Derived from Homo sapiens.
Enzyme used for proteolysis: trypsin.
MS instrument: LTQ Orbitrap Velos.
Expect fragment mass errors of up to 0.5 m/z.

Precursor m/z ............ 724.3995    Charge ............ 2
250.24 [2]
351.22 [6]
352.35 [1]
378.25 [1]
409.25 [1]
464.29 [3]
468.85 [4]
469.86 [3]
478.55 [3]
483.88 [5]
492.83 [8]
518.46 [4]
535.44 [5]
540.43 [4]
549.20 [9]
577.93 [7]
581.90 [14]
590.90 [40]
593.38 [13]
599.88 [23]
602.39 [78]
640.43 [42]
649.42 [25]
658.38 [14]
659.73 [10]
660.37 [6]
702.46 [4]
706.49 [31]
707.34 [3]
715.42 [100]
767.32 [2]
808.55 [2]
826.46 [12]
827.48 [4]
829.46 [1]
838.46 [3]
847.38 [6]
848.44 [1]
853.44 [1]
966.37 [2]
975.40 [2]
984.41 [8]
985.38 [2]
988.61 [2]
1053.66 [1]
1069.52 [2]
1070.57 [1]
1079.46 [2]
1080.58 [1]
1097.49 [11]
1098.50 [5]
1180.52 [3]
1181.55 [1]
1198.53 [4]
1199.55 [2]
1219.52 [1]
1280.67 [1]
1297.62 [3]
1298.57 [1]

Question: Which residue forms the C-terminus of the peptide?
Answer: Lysine, K.

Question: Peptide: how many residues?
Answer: 13 residues long.

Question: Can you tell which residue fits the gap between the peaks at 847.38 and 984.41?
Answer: For a gap of 137.03, the match is histidine (H), with residue mass 137.06.

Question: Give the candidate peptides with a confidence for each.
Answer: EDSQR(+6.02)PGAHLTVK(+4.03)
Posterior probability: 0.99

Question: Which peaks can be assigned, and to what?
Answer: 351.22 -> y3, 352.35 -> y3 M+1, 464.29 -> y4, 492.83 -> b9²⁺, 549.20 -> b10²⁺, 590.90 -> b11-H2O²⁺, 593.38 -> y11-H2O²⁺, 599.88 -> b11²⁺, 602.39 -> y11²⁺, 640.43 -> b12-H2O²⁺, 649.42 -> b12²⁺, 659.73 -> y12²⁺, 715.42 -> prec-H2O²⁺, 826.46 -> y8, 827.48 -> y8 M+1, 847.38 -> b8, 848.44 -> b8 M+1, 966.37 -> b9-H2O, 984.41 -> b9, 985.38 -> b9 M+1, 1079.46 -> b10-H2O, 1080.58 -> b10-H2O M+1, 1097.49 -> b10, 1098.50 -> b10 M+1, 1180.52 -> b11-H2O, 1198.53 -> b11, 1199.55 -> b11 M+1, 1297.62 -> b12, 1298.57 -> b12 M+1

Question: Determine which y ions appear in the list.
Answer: y3, y4, y8, y11 and y12.

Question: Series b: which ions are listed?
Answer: b8, b9, b10, b11 and b12.

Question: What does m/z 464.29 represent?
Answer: Peak m/z 464.29 -> y4: the last 4 residues (LTVK), charge 1+.

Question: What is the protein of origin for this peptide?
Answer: Heterogeneous nuclear ribonucleoprotein A1 (HNRNPA1, P09651), residues 93 to 105 (other genes whose proteins hold it: 1).